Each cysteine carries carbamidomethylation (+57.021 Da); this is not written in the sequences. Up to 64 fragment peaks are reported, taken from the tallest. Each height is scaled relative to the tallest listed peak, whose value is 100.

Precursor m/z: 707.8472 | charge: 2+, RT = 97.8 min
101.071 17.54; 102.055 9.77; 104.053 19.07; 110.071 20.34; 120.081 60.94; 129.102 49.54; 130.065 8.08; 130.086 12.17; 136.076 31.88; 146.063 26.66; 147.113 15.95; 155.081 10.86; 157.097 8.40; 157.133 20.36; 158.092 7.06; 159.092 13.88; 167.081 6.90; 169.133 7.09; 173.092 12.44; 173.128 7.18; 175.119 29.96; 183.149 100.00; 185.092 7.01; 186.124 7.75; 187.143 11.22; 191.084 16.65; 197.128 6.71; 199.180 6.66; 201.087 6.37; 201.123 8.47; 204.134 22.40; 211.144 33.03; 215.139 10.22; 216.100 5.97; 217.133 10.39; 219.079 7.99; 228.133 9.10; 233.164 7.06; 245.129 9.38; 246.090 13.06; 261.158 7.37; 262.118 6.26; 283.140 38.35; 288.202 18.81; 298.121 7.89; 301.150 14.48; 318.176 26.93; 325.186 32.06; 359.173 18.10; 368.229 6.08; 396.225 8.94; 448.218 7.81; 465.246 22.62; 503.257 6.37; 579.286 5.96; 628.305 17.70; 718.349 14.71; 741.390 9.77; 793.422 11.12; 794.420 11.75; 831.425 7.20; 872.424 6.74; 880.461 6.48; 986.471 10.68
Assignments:
imm M	104.053
imm F	120.081
y1-H2O	129.102
y1-NH3	130.086
imm Y	136.076
y1	147.113
y2-H2O	186.124
a2	191.084
y2	204.134
b2	219.079
b3-H2O	298.121
y3-NH3	301.150
y3	318.176
PIN internal	325.186
INM internal	359.173
y4-NH3	448.218
y4	465.246
y5	628.305
y6	741.390
y7	872.424
y8	986.471
Candidate: MSPINMLYFNGK
Conf.: confident, 99%
Modified residues: none
Monoisotopic mass: 1413.6785 Da
Intensity explained: 41%
Bond coverage: 9 of 11
Observed mass: 1413.680 Da
Residues the ladder does not order: M1-S2, P3-I4

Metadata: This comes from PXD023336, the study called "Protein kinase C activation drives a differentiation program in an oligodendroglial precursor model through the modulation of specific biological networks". Sample from Homo sapiens. The sample: strain: MO3.13 oligodendroglial cell line; material: cells; treatment: untreated control; medium: DMEM high glucose with 10% FBS. The protease here was trypsin. Which instrument and fragmentation? Q Exactive and HCD.